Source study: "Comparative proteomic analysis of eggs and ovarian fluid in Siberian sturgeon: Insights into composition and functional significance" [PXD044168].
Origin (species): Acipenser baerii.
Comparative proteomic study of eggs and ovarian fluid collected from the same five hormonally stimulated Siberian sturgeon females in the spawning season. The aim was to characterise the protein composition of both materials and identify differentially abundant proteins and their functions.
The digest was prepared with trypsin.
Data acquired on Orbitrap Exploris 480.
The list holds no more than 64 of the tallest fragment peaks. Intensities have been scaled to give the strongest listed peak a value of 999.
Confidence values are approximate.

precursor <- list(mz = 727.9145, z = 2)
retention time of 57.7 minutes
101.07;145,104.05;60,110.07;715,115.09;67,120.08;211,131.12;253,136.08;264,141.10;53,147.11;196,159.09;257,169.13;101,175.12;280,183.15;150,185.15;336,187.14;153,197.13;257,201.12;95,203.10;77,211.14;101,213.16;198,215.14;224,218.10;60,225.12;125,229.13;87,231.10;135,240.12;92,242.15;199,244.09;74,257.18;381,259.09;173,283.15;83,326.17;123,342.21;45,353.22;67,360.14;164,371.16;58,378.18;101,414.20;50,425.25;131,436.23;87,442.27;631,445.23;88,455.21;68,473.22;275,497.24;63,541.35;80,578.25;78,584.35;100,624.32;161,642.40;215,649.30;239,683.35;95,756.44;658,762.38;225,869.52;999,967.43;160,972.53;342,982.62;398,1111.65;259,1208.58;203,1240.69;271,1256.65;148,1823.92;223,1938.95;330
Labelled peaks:
  175.12 y1
  541.35 y5
  642.40 y6
  756.44 y7
  869.52 y8
  982.62 y9
  1111.65 y10
  1240.69 y11
  215.14 b2
  473.22 b4
  425.25 y4-NH3
  197.13 b2-H2O
  326.17 b3-H2O
  455.21 b4-H2O
  187.14 a2
  445.23 a4
  360.14 internal TEE
  442.27 internal ILNT
Rank 1: LTEEILNTVPGIR
Est. probability: 99%
Other candidates: none close
Modifications: none; Error: +0.3 ppm; Explained intensity: 41%; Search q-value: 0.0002; Order not shown by the fragments: L1-T2, V9-I12